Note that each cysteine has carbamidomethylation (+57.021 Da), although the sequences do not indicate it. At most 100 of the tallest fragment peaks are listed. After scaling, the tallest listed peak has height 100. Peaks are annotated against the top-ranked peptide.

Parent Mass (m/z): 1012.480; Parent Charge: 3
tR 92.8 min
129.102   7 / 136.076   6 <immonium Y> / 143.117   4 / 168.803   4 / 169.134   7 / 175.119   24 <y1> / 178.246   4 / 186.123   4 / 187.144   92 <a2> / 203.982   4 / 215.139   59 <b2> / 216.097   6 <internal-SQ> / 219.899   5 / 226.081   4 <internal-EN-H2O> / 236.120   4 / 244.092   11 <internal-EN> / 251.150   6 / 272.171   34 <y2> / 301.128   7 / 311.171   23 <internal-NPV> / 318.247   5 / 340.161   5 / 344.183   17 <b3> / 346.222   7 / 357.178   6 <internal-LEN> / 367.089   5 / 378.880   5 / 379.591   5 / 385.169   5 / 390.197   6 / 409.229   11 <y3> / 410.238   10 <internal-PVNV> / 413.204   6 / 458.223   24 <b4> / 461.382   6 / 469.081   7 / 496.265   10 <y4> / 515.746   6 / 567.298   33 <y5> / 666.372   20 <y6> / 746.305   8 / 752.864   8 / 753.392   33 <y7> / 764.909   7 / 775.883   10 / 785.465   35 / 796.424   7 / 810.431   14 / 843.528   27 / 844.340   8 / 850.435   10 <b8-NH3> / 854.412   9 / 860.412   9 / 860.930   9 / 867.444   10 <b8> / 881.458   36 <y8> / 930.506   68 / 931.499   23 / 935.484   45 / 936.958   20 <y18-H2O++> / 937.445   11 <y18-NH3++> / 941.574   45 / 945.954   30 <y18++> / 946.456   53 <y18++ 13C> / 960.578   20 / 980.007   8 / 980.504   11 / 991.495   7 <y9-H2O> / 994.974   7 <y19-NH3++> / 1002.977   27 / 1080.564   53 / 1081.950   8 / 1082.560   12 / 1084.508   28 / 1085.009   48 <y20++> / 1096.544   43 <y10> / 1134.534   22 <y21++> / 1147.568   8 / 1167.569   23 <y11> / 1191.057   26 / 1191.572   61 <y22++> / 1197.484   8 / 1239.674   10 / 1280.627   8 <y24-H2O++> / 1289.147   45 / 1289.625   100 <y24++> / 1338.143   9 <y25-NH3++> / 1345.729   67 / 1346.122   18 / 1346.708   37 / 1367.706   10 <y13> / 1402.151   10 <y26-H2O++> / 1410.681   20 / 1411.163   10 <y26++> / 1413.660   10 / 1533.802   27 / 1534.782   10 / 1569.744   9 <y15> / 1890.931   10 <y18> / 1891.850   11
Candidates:
1) TLENPVNVYN[Deamidated]PSHSDSLASQQSVASHPR (confidence 0.60)
2) TLENPVN[Deamidated]VYNPSHSDSLASQQSVASHPR (confidence 0.40)
These differ only in where the modification sits.
Protein: Protein transport protein Sec16A (SEC16A, O15027) | Position in protein: 1001-1028

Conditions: Species: Homo sapiens. Sample details: run type: fraction series; strain: HEK293; material: cells; dose: 250 µg peptide; fraction: 05. Peptides were produced with trypsin as the protease. Frag. method: HCD.